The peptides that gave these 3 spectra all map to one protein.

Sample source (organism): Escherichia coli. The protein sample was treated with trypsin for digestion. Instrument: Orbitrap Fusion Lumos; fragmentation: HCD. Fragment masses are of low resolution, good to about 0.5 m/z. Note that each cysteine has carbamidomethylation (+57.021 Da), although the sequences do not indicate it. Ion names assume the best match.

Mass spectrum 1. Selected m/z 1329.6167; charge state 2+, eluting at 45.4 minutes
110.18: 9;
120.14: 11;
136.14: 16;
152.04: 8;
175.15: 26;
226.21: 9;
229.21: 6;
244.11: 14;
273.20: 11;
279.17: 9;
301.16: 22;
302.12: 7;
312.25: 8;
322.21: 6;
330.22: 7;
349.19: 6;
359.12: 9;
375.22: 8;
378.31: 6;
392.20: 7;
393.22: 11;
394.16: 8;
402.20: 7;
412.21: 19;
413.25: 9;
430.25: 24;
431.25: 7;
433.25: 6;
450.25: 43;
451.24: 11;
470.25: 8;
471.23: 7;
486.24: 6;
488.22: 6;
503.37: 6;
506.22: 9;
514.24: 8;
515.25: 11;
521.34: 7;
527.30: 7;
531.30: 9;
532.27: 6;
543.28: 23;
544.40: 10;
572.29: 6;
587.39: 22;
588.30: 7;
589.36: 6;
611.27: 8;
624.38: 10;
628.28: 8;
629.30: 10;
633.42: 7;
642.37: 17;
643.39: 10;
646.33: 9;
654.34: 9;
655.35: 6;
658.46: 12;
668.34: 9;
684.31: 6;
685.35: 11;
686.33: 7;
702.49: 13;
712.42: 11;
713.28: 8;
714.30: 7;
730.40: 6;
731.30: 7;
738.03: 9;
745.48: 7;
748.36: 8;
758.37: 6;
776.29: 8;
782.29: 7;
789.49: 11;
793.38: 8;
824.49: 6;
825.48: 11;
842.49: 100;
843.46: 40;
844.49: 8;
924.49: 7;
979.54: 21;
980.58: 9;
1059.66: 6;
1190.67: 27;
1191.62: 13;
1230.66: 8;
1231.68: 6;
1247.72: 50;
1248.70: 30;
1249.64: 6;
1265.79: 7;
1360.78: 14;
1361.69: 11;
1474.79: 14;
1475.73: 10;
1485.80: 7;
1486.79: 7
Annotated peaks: {"Imm-H": 110.18, "Imm-F": 120.14, "y_1": 175.15, "y_2": 322.21, "y_3-H2O": 375.22, "y_3": 393.22, "b_4": 402.20, "y_4-NH3": 433.25, "y_4": 450.25, "y_4 isotope": 451.24, "a_5": 503.37, "b_5-NH3": 514.24, "b_5": 531.30, "y_5": 587.39, "y_5 isotope": 588.30, "y_12++": 624.38, "b_6-H2O": 628.28, "b_6-NH3": 629.30, "b_6": 646.33, "y_6": 658.46, "y_14++": 738.03, "y_7": 745.48, "b_7-NH3": 776.29, "b_7": 793.38, "y_8-H2O": 824.49, "y_8-NH3": 825.48, "y_8": 842.49, "y_8 isotope": 843.46, "b_8": 924.49, "y_9": 979.54, "y_9 isotope": 980.58, "y_11": 1190.67, "y_11 isotope": 1191.62, "y_12-NH3": 1230.66, "y_12-NH3 isotope": 1231.68, "y_12": 1247.72, "y_12 isotope": 1248.70, "y_13": 1360.78, "y_13 isotope": 1361.69, "y_14": 1474.79, "y_14 isotope": 1475.73}
Possible peptides:
1) GTENEDFMFLNLGPNHPSAHGAFR, probability 0.99

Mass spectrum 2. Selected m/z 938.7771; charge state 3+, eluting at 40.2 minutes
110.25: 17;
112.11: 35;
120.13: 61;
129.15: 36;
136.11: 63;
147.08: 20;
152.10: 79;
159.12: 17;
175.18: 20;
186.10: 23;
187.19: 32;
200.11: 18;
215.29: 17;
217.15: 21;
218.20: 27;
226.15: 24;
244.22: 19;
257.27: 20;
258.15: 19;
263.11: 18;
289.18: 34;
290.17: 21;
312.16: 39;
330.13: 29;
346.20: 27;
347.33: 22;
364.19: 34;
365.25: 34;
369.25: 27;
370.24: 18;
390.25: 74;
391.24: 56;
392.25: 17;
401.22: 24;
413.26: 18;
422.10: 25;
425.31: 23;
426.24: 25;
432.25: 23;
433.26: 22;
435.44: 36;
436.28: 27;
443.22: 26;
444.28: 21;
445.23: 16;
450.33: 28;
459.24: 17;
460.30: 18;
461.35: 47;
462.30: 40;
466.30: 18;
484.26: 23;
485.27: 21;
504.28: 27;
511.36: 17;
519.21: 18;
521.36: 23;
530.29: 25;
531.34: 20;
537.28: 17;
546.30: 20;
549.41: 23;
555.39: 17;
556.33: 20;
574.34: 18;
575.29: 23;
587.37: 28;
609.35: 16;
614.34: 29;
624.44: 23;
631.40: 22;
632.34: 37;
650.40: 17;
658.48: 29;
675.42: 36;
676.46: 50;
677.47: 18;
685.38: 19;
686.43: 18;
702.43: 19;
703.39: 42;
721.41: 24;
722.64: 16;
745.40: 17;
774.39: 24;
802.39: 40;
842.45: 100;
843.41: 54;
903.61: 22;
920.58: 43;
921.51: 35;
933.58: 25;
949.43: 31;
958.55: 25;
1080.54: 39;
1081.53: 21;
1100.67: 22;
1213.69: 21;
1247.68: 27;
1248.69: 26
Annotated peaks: {"Imm-H": 110.25, "Imm-F": 120.13, "a_1": 129.15, "y_1": 175.18, "a_2": 186.10, "b_4-H2O": 426.24, "y_4-H2O": 432.25, "y_4": 450.33, "y_15+++ or a_5": 530.29, "y_5": 587.37, "b_10++": 614.34, "y_12++": 624.44, "y_7": 745.40, "b_7": 802.39, "y_8": 842.45, "y_8 isotope": 843.41, "y_17++": 933.58, "b_8": 949.43, "b_9": 1080.54, "b_9 isotope": 1081.53, "y_12": 1247.68, "y_12 isotope": 1248.69}
Possible peptides:
1) RGTENEDFMFLNLGPNHPSAHGAFR, probability 0.99

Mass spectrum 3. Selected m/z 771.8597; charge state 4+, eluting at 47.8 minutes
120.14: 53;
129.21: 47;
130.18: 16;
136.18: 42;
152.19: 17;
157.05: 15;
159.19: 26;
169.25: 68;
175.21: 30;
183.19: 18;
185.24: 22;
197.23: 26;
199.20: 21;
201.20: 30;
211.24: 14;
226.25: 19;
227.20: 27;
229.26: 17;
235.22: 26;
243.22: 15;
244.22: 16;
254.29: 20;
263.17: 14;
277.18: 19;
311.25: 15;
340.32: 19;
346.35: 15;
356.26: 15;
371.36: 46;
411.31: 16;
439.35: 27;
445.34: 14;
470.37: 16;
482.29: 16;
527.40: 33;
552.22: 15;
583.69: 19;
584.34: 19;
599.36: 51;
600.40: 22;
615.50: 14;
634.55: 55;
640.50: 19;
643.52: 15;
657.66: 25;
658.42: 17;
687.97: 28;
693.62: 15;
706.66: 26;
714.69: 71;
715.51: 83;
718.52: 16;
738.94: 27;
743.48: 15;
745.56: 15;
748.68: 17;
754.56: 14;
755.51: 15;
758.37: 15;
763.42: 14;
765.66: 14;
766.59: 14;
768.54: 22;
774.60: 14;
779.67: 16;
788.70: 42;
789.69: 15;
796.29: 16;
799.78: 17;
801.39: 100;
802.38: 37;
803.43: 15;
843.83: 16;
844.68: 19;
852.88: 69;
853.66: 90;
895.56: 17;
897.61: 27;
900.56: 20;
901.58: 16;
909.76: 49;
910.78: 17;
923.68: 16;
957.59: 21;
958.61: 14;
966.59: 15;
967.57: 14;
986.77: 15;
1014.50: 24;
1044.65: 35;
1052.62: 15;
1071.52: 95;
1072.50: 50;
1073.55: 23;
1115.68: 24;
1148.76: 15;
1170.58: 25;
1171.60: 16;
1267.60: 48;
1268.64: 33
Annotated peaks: {"Imm-F": 120.14, "Imm-Y": 136.18, "y_1": 175.21, "b_2-NH3": 183.19, "b_4++": 227.20, "b_3": 356.26, "y_3": 439.35, "y_4": 599.36, "y_4 isotope": 600.40, "y_12++": 634.55, "b_7-NH3": 743.48, "y_14++": 755.51, "b_13++": 788.70, "y_6": 801.39, "y_6 isotope": 802.38, "b_14++": 852.88, "a_8": 895.56, "y_7 or b_15-H2O++": 900.56, "b_15++": 909.76, "y_8": 957.59, "y_8 isotope": 958.61, "y_9": 1014.50, "b_9": 1052.62, "y_10": 1071.52, "y_10 isotope": 1072.50, "y_11": 1170.58, "y_11 isotope": 1171.60, "y_12": 1267.60, "y_12 isotope": 1268.64}
Possible peptides:
1) KARPYSGYENFDFEIPVGGGVSDCYTR, probability 0.99

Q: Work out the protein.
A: NADH-quinone oxidoreductase subunit C/D (nuoC, Q8XCW9).

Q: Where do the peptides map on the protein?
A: RGTENEDFMFLNLGPNHPSAHGAFR (208-232), GTENEDFMFLNLGPNHPSAHGAFR (209-232), KARPYSGYENFDFEIPVGGGVSDCYTR (440-466).

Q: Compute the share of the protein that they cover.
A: Coverage 9% (52/600 residues).